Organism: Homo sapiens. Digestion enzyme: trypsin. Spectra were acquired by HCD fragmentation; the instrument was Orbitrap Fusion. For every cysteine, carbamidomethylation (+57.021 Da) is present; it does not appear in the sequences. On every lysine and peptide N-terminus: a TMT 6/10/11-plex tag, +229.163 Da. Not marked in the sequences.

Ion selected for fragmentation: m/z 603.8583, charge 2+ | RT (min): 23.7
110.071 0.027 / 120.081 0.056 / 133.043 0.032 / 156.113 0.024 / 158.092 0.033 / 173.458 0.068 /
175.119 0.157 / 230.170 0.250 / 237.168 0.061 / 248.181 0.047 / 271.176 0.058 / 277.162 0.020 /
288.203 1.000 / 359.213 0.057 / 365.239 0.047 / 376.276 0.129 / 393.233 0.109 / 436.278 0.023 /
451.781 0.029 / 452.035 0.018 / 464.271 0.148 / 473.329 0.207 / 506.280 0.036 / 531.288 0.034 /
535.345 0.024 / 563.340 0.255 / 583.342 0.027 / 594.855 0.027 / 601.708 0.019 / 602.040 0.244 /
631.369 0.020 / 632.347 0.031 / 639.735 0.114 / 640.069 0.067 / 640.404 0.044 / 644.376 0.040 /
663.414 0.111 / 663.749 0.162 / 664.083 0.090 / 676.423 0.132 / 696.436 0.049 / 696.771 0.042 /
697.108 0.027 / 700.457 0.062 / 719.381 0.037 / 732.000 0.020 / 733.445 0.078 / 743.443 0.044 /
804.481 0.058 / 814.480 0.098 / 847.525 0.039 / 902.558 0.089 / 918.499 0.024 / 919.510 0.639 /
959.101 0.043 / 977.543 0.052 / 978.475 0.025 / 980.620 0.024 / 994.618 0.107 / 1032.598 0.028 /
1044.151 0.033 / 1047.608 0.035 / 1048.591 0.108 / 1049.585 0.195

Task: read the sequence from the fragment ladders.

With a charge of 2+, the precursor at m/z 603.8583 amounts to 1205.702 Da as a neutral molecule.

y-ion series, C-terminus onward, starting at 19.018 (water plus a proton):
y1 175.119: +156.101 = R
y2 288.203: +113.084 = L/I
y? 531.288: +243.085 = a gap that fits D + Q, or E + N, or G + W (order open)
y? 644.376: +113.088 = L/I
y? 743.443: +99.067 = V
y? 814.480: +71.037 = A
Between the last y ion and the whole peptide (MH+): 392.23 = Y with the terminal +229.16

b ions in order from the N-terminus, measured from a proton (1.007):
b1 393.233: +392.226 = Y with the terminal +229.16
b2 464.271: +71.038 = A
b3 563.340: +99.069 = V
b4 676.423: +113.083 = L/I
b5 733.445: +57.022 = G
b6 804.481: +71.036 = A
b7 919.510: +115.029 = D
b8 1032.598: +113.088 = L/I
Beyond the last b ion, up to the whole peptide (MH+, less water): 156.10 = R

Spectrum assigned to YAVIGADLR (calc. 1205.697 Da). The steps do not tell L from I, so the letters chosen there are not shown by the ladders.

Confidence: 0.99
Ions assigned: 175.119: y1, 288.203: y2, 531.288: y5, 644.376: y6, 743.443: y7, 814.480: y8, 393.233: b1, 464.271: b2, 563.340: b3, 676.423: b4, 733.445: b5, 804.481: b6, 919.510: b7, 1032.598: b8, 158.092: y1-NH3, 271.176: y2-NH3, 365.239: a1, 436.278: a2, 535.345: a3, 594.855: parent-H2O^2, 230.170: whole tag